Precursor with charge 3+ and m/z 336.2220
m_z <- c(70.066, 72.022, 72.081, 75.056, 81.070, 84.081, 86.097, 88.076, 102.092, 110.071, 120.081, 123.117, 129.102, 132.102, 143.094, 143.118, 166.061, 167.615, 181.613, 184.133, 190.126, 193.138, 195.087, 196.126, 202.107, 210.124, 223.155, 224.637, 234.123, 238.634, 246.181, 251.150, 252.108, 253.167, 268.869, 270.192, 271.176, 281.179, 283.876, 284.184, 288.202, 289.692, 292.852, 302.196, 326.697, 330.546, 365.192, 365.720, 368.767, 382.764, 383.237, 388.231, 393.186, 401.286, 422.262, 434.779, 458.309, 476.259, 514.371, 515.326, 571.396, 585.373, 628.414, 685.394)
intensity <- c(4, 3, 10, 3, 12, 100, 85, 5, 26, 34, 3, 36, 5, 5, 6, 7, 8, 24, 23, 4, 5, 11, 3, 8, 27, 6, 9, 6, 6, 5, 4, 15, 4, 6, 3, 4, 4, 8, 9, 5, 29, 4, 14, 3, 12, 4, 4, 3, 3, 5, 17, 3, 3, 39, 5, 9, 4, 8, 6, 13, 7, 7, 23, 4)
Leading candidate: KLHGGILRI
Reliability: high
Precursor error: -0.6 ppm; Intensity explained: 53%; Backbone bonds with an ion: 7 of 8; Taxon: Homo sapiens; Observed mass: 1005.644 Da; Order not shown by the fragments: K1-L2
Peak labels:
- imm. K-NH3, 84.081
- imm. L/I, 86.097
- imm. H, 110.071
- y1, 132.102
- b3-NH3(2+), 181.613
- b3(2+), 190.126
- b4-NH3(2+), 210.124
- b5-NH3(2+), 238.634
- int. HGG, 252.108
- y2-H2O, 270.192
- y2-NH3, 271.176
- y2, 288.202
- precursor-NH3(3+), 330.546
- int. LHGG, 365.192
- y7(2+), 383.237
- y3, 401.286
- b5-NH3, 476.259
- y4, 514.371
- y5, 571.396
- y6, 628.414

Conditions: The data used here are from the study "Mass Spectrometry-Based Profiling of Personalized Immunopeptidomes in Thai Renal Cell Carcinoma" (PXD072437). The biological source of the sample is Homo sapiens. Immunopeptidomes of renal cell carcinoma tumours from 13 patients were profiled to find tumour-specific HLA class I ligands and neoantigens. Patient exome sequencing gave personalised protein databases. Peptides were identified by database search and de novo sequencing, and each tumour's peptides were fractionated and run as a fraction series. Sample conditions: material: kidney tumour tissue; clinical group: renal cell carcinoma; extract: HLA class I immunopeptides (W6/32 immunoprecipitation); fraction: 5. Prep note: protease digestion skipped. Instrument | Q Exactive HF.